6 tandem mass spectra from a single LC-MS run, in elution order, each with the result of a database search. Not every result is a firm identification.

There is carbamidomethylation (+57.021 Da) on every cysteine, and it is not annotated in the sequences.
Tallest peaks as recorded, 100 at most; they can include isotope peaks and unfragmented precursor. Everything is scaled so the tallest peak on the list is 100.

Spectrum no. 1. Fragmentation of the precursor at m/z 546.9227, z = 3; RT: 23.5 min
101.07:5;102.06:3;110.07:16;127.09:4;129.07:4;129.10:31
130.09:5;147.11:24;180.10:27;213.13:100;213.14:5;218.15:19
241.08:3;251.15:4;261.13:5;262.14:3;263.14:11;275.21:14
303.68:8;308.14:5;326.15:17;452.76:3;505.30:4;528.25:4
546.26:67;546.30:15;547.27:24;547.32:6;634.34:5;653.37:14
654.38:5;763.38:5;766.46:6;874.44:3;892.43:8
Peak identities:
y1: 147.11
y2: 275.21
y4: 505.30
y5: 634.34
y6: 763.38
y7: 892.43
b2: 261.13
y1-H2O: 129.10
y1-NH3: 130.09
imm(Q): 101.07
imm(E): 102.06
ID: LM[Oxidation]ETQQEEETEKK (almost certain)
Modifications: oxidation on M2
Theoretical neutral mass: 1637.7454 Da
Mass error: +0.5 ppm
Precursor neutral mass: 1637.746 Da
Order not shown by the fragments: L1-M2, E3-Q6, T10-E11

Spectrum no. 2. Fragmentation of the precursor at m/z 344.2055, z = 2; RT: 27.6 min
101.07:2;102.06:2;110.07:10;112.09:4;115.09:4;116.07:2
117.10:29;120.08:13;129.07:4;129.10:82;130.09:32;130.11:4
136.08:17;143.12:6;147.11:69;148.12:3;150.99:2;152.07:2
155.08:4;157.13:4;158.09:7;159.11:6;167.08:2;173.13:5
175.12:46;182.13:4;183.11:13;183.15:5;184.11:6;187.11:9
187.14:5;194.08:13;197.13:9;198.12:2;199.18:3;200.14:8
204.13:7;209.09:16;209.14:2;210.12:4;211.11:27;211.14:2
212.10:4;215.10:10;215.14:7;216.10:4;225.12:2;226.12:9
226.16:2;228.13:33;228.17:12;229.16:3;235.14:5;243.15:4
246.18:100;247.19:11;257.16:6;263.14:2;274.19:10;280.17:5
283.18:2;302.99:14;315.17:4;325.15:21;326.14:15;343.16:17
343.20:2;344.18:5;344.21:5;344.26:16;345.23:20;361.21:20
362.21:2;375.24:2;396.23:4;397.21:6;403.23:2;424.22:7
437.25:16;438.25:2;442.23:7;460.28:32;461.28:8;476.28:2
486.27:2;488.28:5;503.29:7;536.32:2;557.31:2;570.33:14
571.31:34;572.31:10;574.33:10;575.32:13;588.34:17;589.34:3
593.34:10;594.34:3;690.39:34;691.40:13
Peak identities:
y1: 147.11
y2: 246.18
y3: 361.21
y4: 460.28
y6: 574.33
b3: 228.13
b5: 442.23
y1-H2O: 129.10
y1-NH3: 130.09
y2-H2O: 228.17
y2-NH3: 229.16
y3-H2O: 343.20
b3-H2O: 210.12
b5-H2O: 424.22
a2: 143.12
a3: 200.14
y1-H2O iso1: 130.11
y1 iso1: 148.12
y2 iso1: 247.19
y3 iso1: 362.21
y4 iso1: 461.28
ID: LGGVDVK (about even); alternatively VVGADVK (about even)
The evidence is split between these peptides.
Precursor neutral mass: 686.396 Da

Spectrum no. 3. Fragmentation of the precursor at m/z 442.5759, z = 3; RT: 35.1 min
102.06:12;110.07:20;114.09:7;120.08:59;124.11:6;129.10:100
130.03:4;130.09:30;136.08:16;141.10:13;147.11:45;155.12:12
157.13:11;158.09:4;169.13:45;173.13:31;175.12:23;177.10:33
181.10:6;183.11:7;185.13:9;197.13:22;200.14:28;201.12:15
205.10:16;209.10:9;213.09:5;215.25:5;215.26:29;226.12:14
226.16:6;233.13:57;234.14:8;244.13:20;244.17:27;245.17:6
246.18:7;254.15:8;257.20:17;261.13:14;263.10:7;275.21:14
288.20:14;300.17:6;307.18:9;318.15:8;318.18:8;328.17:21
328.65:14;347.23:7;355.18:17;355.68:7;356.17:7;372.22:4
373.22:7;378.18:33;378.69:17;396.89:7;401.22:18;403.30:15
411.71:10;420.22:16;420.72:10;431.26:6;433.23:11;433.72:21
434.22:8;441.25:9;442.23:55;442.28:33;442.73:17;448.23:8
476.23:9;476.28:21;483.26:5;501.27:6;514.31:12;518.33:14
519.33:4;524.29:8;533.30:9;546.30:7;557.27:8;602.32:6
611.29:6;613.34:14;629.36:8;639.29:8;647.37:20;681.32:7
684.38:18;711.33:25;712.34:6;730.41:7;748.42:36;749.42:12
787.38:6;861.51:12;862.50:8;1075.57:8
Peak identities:
y1: 147.11
y2: 275.21
y3: 403.30
y4: 518.33
y5: 647.37
y6: 748.42
y7: 861.51
y7²⁺: 431.26
y9²⁺: 533.30
b2: 261.13
b3: 318.15
y1-H2O: 129.10
y1-NH3: 130.09
y2-H2O: 257.20
y5-H2O: 629.36
y6-H2O: 730.41
y9-H2O²⁺: 524.29
b2-CH4SO: 197.13
b3-CH4SO: 254.15
b4-CH4SO: 401.22
b5-CH4SO: 514.31
a2: 233.13
int(IGF): 318.18
int(DKK): 372.22
int(EDKK): 501.27
imm(E): 102.06
imm(F): 120.08
a2 iso1: 234.14
y4 iso1: 519.33
y6 iso1: 749.42
y7 iso1: 862.50
ID: M[Oxidation]IGFLTEDKKK (almost certain)
Modifications: oxidation on M1
Theoretical neutral mass: 1324.7061 Da
Mass error: -0.2 ppm
Precursor neutral mass: 1324.706 Da
Order not shown by the fragments: M1-I2

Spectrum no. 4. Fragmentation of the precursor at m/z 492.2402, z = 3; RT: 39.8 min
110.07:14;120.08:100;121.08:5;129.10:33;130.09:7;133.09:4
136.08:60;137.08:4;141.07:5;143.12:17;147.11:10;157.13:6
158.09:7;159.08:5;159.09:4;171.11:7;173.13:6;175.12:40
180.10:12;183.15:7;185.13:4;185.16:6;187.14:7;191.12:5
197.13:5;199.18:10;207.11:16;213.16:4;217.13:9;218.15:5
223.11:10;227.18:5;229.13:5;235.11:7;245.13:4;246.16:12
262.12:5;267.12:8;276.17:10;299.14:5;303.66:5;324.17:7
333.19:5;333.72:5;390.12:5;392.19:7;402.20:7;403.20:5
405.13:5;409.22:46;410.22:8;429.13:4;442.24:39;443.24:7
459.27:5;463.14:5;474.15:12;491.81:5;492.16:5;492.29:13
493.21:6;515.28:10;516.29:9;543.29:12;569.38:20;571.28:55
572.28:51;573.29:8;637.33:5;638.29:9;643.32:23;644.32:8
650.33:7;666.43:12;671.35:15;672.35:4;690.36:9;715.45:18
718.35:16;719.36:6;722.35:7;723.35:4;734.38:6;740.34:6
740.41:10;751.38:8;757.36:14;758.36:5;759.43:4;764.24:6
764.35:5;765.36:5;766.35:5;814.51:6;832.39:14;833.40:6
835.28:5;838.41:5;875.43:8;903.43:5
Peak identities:
y1: 175.12
y2: 246.16
y3: 409.22
y5: 643.32
y6: 757.36
b4: 442.24
b5: 571.28
b6: 718.35
b7: 832.39
b8: 903.43
y1-NH3: 158.09
y2-NH3: 229.13
y3-NH3: 392.19
y6-NH3: 740.34
a5: 543.29
a6: 690.36
a8: 875.43
int(IG-CO): 143.12
int(IG): 171.11
int(AY-CO): 207.11
int(AY): 235.11
int(FN): 262.12
imm(F): 120.08
imm(Y): 136.08
imm(F) iso1: 121.08
imm(Y) iso1: 137.08
y3 iso1: 410.22
b4 iso1: 443.24
y5 iso1: 644.32
b6 iso1: 719.36
y6 iso1: 758.36
b7 iso1: 833.40
ID: RIGDEFNAYYAR (almost certain)
Modifications: none
Theoretical neutral mass: 1473.7001 Da
Mass error: -0.9 ppm
Precursor neutral mass: 1473.699 Da
Order not shown by the fragments: R1-D4

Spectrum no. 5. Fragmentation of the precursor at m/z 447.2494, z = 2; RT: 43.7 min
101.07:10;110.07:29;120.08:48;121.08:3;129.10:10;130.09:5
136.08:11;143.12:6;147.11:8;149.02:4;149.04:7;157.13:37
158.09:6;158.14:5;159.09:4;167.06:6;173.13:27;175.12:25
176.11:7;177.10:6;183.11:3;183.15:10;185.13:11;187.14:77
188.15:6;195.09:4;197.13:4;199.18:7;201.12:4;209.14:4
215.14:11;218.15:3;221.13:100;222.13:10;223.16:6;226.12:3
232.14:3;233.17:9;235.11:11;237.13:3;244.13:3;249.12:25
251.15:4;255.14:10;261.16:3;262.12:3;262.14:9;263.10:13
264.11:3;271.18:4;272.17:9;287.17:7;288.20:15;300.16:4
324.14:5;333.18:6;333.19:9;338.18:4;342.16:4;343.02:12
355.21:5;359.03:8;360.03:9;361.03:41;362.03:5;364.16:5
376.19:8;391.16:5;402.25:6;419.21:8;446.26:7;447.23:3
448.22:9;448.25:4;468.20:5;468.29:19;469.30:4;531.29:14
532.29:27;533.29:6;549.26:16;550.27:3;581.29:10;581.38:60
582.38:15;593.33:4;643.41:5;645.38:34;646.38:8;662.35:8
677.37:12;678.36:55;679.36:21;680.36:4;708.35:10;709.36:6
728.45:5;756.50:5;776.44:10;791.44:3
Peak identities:
y1: 175.12
y2: 272.17
y3: 419.21
y4: 532.29
y5: 645.38
b2: 249.12
y1-NH3: 158.09
y2-NH3: 255.14
y3-CH4SO: 355.21
y4-CH4SO: 468.29
y5-CH4SO: 581.38
y6-CH4SO: 728.45
a2: 221.13
imm(F): 120.08
imm(F) iso1: 121.08
a2 iso1: 222.13
y4-CH4SO iso1: 469.30
y4 iso1: 533.29
y5-CH4SO iso1: 582.38
y5 iso1: 646.38
ID: TFLLM[Oxidation]PR (highly likely); alternatively TLFNELR with an M+1 precursor (less likely)
The evidence is split between these peptides.
Modifications: oxidation on M5
Theoretical neutral mass: 892.4841 Da
Mass error: +0.2 ppm
Precursor neutral mass: 892.484 Da
Order not shown by the fragments: T1-F2

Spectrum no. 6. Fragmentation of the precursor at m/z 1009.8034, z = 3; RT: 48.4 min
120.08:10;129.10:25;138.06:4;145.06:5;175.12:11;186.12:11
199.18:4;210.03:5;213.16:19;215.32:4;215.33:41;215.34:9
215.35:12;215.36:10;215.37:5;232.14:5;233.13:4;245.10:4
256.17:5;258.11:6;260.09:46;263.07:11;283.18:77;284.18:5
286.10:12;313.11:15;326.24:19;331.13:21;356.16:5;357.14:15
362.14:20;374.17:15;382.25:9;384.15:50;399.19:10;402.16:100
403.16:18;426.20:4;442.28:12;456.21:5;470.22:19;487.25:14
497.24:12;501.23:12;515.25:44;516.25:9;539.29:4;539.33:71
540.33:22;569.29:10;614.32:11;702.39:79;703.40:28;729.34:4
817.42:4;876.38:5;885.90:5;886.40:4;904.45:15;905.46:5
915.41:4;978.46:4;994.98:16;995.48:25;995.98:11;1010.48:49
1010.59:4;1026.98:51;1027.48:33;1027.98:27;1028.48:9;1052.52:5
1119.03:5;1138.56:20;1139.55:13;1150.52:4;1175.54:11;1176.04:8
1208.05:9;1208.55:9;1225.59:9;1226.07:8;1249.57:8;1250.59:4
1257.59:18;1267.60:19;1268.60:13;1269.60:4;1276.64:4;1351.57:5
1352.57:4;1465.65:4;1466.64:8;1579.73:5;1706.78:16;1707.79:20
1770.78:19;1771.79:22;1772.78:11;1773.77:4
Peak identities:
y1: 175.12
y2: 232.14
y4: 442.28
y5: 539.33
y6: 702.39
y7: 817.42
y8: 904.45
y10: 1138.56
y11: 1267.60
y15: 1770.78
y15²⁺: 885.90
y17²⁺: 978.46
y18²⁺: 1026.98
b2: 145.06
b3: 260.09
b4: 331.13
b5: 402.16
b6: 515.25
b7: 614.32
b8: 729.34
b9: 876.38
y15-CH4SO: 1706.78
y18-CH4SO²⁺: 994.98
b4-H2O: 313.11
b5-H2O: 384.15
b6-H2O: 497.24
a5: 374.17
a6: 487.25
int(GK): 186.12
int(IV): 213.16
int(PM[Oxidation]): 245.10
int(AAI): 256.17
int(DAA): 258.11
int(DM[Oxidation]): 263.07
int(PGK): 283.18
int(VDM[Oxidation]): 362.14
int(VPGK): 382.25
imm(F): 120.08
int(PGK) iso1: 284.18
b5 iso1: 403.16
b6 iso1: 516.25
y5 iso1: 540.33
y6 iso1: 703.40
y15²⁺ iso1: 886.40
y8 iso1: 905.46
y18-CH4SO²⁺ iso1: 995.48
y18-CH4SO²⁺ iso2: 995.98
y18²⁺ iso1: 1027.48
y18²⁺ iso2: 1027.98
y18²⁺ iso3: 1028.48
y10 iso1: 1139.55
y11 iso1: 1268.60
y11 iso2: 1269.60
y15-CH4SO iso1: 1707.79
y15 iso1: 1771.79
y15 iso2: 1772.78
y15 iso3: 1773.77
ID: SGDAAIVDM[Oxidation]VPGKPM[Oxidation]CVESFSDYPPLGR (almost certain)
Modifications: oxidation on M9 and oxidation on M15
Theoretical neutral mass: 3026.3824 Da
Mass error: +2.0 ppm
Precursor neutral mass: 3026.388 Da
Order not shown by the fragments: S1-G2, G12-K13, P14-V17, S19-F20, P25-L26

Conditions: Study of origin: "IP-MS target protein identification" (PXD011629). Monoclonal antibodies were used to immunoprecipitate their target proteins from cell culture extracts, maize or zebrafish tissue lysates. The specific bands, identified by comparison with a negative antibody control on SDS-PAGE and Western blot, were excised and analysed by LC-MS/MS to identify the antigen. Recorded for this sample: material: SDS-PAGE gel band of immunoprecipitate; treatment: immunoprecipitation with monoclonal antibody; extract: antibody pull-down, in-gel digest. The proteins underwent trypsin digestion. Peptides were fragmented with HCD.